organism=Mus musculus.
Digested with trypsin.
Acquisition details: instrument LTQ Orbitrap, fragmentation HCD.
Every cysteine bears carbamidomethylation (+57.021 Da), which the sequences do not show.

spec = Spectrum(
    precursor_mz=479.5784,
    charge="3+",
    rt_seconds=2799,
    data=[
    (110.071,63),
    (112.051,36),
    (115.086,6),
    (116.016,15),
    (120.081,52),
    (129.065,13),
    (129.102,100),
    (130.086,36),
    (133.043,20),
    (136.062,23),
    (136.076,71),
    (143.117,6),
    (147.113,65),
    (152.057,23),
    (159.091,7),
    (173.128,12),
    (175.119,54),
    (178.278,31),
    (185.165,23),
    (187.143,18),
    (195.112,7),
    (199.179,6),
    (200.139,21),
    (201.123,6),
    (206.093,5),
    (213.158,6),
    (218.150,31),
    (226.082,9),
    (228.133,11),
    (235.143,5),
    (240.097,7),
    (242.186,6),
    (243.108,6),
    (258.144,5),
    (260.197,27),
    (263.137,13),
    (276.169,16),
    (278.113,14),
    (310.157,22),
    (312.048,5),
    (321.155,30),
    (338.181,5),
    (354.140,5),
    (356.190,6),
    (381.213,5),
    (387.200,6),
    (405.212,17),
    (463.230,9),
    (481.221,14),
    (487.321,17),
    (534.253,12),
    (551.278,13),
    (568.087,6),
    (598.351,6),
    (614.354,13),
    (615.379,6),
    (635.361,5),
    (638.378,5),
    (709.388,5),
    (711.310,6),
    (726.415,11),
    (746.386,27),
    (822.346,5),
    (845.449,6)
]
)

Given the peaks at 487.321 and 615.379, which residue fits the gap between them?
gap=128.058; residue=glutamine (Q); residue mass=128.059

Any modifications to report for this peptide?
The answer is no.

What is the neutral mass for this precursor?
By the relation M = (m/z − 1.00728) × 3, M is 1435.713 Da.

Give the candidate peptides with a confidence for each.
  KFEECQQNIIK: 99%

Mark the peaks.
120.081 = Imm-F, 129.102 = y1-H2O, 130.086 = y1-NH3, 133.043 = Imm-C(cam), 147.113 = y1, 187.143 = y3++, 242.186 = y2-H2O, 260.197 = y2, 276.169 = b2, 356.190 = QNI internal, 387.200 = b3-H2O, 405.212 = b3, 487.321 = y4, 534.253 = b4, 598.351 = y5-NH3, 615.379 = y5, 726.415 = y6-NH3, 822.346 = b6

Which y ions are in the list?
y1, y2, y3, y4 and y5.

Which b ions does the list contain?
b2, b3, b4 and b6.

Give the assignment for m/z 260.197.
m/z 260.197, ion y2, the last 2 residues (IK), charge 1+.

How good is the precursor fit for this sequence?
The mass error is +0.3 ppm, as the calculated m/z is 479.5783.